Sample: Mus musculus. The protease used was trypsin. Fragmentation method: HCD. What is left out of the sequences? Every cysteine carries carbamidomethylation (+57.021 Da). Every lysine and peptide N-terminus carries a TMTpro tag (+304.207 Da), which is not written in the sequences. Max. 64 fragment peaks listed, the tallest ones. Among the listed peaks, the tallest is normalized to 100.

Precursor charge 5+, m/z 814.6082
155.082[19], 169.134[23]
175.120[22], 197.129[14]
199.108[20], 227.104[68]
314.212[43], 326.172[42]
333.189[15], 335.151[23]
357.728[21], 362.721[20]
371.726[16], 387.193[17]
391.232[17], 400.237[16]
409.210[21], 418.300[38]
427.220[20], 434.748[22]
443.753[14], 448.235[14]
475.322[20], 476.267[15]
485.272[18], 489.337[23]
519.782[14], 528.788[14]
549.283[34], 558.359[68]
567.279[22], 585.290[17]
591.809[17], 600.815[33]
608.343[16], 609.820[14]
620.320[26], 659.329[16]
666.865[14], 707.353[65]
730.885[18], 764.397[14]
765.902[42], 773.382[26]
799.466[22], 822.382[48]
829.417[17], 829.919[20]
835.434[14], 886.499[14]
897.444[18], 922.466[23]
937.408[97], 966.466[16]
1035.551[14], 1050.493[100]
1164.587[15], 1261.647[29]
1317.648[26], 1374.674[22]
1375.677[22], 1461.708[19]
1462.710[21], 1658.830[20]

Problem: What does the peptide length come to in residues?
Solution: Number of residues: 38.

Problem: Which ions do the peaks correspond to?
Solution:
mz,ion
175.120,y1
335.151,y2
448.235,y3
549.283,y4
620.320,y5
707.353,y6
822.382,y7
937.408,y8
1050.493,y9
1317.648,y12
659.329,y12^2
1374.674,y13
1461.708,y14
829.417,y16^2
1658.830,y34^2
418.300,b1
489.337,b2
897.444,b6
558.359,b3-H3PO4
799.466,b6-H3PO4
886.499,b7-H3PO4
966.466,b7-H2O
155.082,internal GP
169.134,internal PV-CO
197.129,internal PV
199.108,internal PE-CO
227.104,internal PE
326.172,internal PEV
427.220,internal PEVT
585.290,internal PEVTSA
829.919,y16^2 isotope
1375.677,y13 isotope
1462.710,y14 isotope

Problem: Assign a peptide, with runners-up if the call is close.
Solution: LAS(+79.97)PSGSTSSGLEVVAPEVTSAPVSGPGILDDSATICR - 98%

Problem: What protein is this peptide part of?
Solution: Transcription intermediary factor 1-beta (Trim28, Q62318), residues 592 to 629.

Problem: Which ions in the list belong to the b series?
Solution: b1, b2 and b6.

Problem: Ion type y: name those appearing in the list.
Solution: y1, y2, y3, y4, y5, y6, y7, y8, y9, y12, y13, y14, y16 and y34.